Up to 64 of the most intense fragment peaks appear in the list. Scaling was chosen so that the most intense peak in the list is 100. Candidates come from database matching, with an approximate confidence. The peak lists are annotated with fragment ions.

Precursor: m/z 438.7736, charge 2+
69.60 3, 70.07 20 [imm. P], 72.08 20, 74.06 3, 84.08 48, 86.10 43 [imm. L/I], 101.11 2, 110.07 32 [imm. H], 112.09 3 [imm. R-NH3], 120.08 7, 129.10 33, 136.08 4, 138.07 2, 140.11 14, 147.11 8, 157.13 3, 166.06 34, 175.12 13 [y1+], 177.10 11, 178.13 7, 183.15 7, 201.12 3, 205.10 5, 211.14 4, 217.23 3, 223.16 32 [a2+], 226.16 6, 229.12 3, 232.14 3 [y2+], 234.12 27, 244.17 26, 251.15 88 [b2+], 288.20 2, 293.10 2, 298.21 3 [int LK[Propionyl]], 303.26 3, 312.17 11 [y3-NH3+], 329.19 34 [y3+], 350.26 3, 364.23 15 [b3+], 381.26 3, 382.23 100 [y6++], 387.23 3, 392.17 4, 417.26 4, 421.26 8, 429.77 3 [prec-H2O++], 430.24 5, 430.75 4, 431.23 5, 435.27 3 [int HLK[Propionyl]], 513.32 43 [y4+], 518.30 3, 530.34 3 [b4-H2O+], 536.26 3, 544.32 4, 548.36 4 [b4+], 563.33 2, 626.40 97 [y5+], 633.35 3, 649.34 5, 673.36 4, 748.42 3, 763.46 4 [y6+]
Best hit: LHLK[Propionyl]PGR - 90%
Mods: propionylation on K4 | Bond coverage: 6 of 6 | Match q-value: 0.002 | Organism: Bos taurus | Observed mass: 875.533 Da | Order taken from the database: none

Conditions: Organism: Homo sapiens. Sample conditions: strain: U2OS; material: cells (histone gel bands from total extract). Peptides were produced with trypsin as the protease. MS instrument: Q Exactive HF | fragmentation: HCD.